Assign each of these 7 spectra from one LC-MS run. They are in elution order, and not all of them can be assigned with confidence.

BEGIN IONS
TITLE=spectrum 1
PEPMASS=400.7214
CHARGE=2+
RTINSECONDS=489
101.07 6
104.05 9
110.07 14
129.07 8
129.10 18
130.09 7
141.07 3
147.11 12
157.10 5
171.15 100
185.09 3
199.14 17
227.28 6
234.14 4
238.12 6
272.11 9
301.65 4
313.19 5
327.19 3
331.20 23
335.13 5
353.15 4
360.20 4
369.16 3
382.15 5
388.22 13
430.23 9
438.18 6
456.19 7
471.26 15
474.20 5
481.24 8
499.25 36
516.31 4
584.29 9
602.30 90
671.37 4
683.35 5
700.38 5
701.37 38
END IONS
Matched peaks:
ion	m/z
y(1) +K	147.11
y(2) +S	234.14
y(3) +P	331.20
y(4) +G	388.22
y(5) +T[-18.0106]	471.26
y(6) +M	602.30
y(6)++	301.65
y(7) +V	701.37
b(2) +VV	199.14
y(1)-H2O	129.10
y(1)-NH3	130.09
y(3)-H2O	313.19
y(6)-H2O	584.29
y(7)-H2O	683.35
a(2)	171.15
T[-18.0106]G internal	141.07
PS-CO internal	157.10
PS internal	185.09
T[-18.0106]GP internal	238.12
MT[-18.0106]G internal	272.11
MT[-18.0106]GP internal	369.16
imm(M)	104.05
Peptide call: VVMT[-18.0106]GPSK [fairly confident]
Calculated mass: 799.4262 Da; Error: +2.5 ppm; Bond coverage: 7 of 7; Order not shown by the fragments: none

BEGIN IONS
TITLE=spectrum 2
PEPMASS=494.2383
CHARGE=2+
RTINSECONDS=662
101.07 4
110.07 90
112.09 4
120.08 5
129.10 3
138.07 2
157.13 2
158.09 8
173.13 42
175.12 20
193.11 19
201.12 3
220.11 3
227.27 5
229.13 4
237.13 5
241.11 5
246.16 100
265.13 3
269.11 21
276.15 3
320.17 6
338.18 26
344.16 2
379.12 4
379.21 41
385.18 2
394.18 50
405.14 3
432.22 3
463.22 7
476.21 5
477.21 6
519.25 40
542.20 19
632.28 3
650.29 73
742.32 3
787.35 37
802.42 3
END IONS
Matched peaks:
ion	m/z
y(1) +R	175.12
y(2) +A	246.16
y(4) +AD	432.22
y(5) +S	519.25
y(6) +M	650.29
y(7) +H	787.35
y(7)++	394.18
b(2) +TV	201.12
b(3) +H	338.18
b(7)	742.32
y(1)-NH3	158.09
y(2)-NH3	229.13
y(3)-NH3	344.16
y(6)-H2O	632.28
y(7)-H2O++	385.18
b(3)-H2O	320.17
a(2)	173.13
VH internal	237.13
HM-CO internal	241.11
HM internal	269.11
MSAD internal	405.14
imm(H)	110.07
imm(R-NH3)	112.09
Peptide call: TVHMSADAR [confident]
Calculated mass: 986.4604 Da; Error: +1.7 ppm; Bond coverage: 6 of 8; Order not shown by the fragments: T1-V2, A6-D7

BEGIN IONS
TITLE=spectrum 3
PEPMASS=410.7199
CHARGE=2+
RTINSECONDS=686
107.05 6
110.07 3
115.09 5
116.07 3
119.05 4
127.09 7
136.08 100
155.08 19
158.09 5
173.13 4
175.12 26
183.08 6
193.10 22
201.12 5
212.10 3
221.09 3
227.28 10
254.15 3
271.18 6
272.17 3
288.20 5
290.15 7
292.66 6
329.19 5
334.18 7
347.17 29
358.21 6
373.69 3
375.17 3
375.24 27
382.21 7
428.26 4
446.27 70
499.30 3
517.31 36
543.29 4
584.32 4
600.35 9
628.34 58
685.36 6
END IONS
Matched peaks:
ion	m/z
y(1) +R	175.12
y(2) +I	288.20
y(3) +S	375.24
y(4) +A	446.27
y(5) +A	517.31
y(6) +T[-18.0106]	600.35
y(7)++ +Y	382.21
b(2) +GY	221.09
b(4) +T[-18.0106]A	375.17
y(1)-NH3	158.09
y(2)-NH3	271.18
y(3)-NH3	358.21
y(4)-H2O	428.26
y(5)-H2O	499.30
y(7)-NH3++	373.69
a(2)	193.10
a(4)	347.17
T[-18.0106]A-CO internal	127.09
T[-18.0106]A internal	155.08
SI-CO internal	173.13
SI internal	201.12
imm(Y)	136.08
Peptide call: GYT[-18.0106]AASIR [fairly confident]
Calculated mass: 819.4239 Da; Error: +1.6 ppm; Bond coverage: 7 of 7; Order not shown by the fragments: none

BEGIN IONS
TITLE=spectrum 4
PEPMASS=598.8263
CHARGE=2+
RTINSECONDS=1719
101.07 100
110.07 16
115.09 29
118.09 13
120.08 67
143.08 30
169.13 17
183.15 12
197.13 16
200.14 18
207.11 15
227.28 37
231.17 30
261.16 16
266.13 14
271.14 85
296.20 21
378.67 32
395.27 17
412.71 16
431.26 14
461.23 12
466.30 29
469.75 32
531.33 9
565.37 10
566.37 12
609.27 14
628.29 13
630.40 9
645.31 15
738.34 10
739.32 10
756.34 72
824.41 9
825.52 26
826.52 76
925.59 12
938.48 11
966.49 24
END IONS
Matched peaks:
ion	m/z
y(1) +V	118.09
y(2) +L	231.17
b(5)	628.29
b(6) +Q	756.34
b(6)++	378.67
b(8) +PL	966.49
b(6)-H2O	738.34
b(6)-NH3	739.32
a(2)	207.11
a(8)	938.48
imm(Q)	101.07
imm(H)	110.07
imm(F)	120.08
Peptide call: FSQQHQPLLV [leaning]

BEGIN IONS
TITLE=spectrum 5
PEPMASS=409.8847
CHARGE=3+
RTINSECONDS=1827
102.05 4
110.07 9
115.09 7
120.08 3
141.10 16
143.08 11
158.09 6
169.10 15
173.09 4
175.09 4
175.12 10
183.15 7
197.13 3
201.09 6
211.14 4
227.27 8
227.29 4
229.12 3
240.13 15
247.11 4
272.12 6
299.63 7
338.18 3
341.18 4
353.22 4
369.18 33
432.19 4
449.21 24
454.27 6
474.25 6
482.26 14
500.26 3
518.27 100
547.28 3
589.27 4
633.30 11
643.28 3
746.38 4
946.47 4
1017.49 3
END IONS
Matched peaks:
ion	m/z
y(1) +R	175.12
y(2) +Y	338.18
y(4) +PT[-18.0106]	518.27
y(5) +D	633.30
y(6) +I	746.38
y(8) +AE	946.47
y(9) +A	1017.49
b(2) +LP	211.14
b(4) +AA	353.22
b(5) +E	482.26
y(1)-NH3	158.09
y(4)-H2O	500.26
a(2)	183.15
a(5)	454.27
AA-CO internal	115.09
PA-CO internal	141.10
AA internal	143.08
PA internal	169.10
AE-CO internal	173.09
AE internal	201.09
ID internal	229.12
PAA internal	240.13
T[-18.0106]Y internal	247.11
AAE internal	272.12
PAAE internal	369.18
imm(E)	102.05
Peptide call: LPAAEIDPT[-18.0106]YR [fairly confident]
Calculated mass: 1226.6295 Da; Error: +2.2 ppm; Bond coverage: 8 of 10; Order not shown by the fragments: L1-P2, P8-T9

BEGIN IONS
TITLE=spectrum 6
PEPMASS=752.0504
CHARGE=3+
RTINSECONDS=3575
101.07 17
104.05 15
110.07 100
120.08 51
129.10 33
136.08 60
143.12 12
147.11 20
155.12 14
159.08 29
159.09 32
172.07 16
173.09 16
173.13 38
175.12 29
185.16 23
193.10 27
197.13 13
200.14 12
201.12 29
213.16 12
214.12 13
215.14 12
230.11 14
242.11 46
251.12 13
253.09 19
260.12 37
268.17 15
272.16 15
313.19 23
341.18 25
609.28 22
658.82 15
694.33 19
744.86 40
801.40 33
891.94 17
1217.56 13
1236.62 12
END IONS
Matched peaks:
ion	m/z
y(16)++	891.94
b(2) +TG	159.08
b(3) +T	260.12
b(3)-H2O	242.11
b(4)-H2O	341.18
TAV internal	272.16
imm(Q)	101.07
imm(H)	110.07
imm(Y)	136.08
Peptide call: TGTVLTAVLQDHGTLAEHDIY [tentative]

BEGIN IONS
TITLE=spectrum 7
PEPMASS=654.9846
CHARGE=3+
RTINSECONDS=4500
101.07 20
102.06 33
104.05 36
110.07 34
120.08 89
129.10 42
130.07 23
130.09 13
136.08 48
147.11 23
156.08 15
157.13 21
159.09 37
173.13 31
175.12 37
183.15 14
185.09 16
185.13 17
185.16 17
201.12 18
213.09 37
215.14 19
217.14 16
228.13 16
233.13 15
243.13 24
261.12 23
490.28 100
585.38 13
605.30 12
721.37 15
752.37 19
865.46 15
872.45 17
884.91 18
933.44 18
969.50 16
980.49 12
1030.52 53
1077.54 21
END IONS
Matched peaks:
ion	m/z
y(1) +R	175.12
y(4) +PAF	490.28
y(5) +D	605.30
y(6) +F	752.37
y(7) +I	865.46
y(8) +D	980.49
y(9) +P	1077.54
a(1)	101.07
imm(F)	120.08
imm(W)	159.09
Peptide call: QGGDLGWATPDIFDPAFR [fairly confident]
Calculated mass: 1961.9272 Da; Error: +2.4 ppm; Bond coverage: 7 of 17; Order not shown by the fragments: Q1-T9, P15-F17

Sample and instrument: Proteolysis: trypsin. The fragmentation method was HCD.